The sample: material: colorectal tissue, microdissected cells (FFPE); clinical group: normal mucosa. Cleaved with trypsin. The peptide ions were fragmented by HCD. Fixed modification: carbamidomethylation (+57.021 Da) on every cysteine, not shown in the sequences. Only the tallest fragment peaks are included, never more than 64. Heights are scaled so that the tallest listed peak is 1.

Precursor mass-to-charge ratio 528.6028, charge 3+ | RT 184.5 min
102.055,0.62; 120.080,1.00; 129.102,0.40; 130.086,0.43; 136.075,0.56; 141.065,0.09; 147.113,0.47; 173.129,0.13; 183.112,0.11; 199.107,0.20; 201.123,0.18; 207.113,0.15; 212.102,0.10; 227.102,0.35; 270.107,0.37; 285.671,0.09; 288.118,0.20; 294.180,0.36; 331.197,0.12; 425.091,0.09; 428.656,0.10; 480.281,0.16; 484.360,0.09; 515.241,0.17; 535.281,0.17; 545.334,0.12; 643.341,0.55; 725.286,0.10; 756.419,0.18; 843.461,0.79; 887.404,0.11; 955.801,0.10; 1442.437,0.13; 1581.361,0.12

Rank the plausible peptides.
* ASELNPESIYSVFK, probability 0.99

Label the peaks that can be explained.
ion	m/z
immonium E	102.055
immonium F	120.080
y1-H2O	129.102
y1-NH3	130.086
immonium Y	136.075
b2-H2O	141.065
y1	147.113
int(SI-CO)	173.129
int(SI-H2O)	183.112
int(PE-CO)	199.107
int(SI)	201.123
int(NP)	212.102
int(PE)	227.102
b3-H2O	270.107
b3	288.118
y2	294.180
y4	480.281
b5	515.241
y9^2+	535.281
y5	643.341
y6	756.419
y7	843.461

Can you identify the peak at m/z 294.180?
m/z 294.180 is assigned as y2, that is, the last 2 residues (FK), charge 1+.

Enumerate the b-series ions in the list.
b3 and b5.

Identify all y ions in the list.
y1, y2, y4, y5, y6, y7 and y9.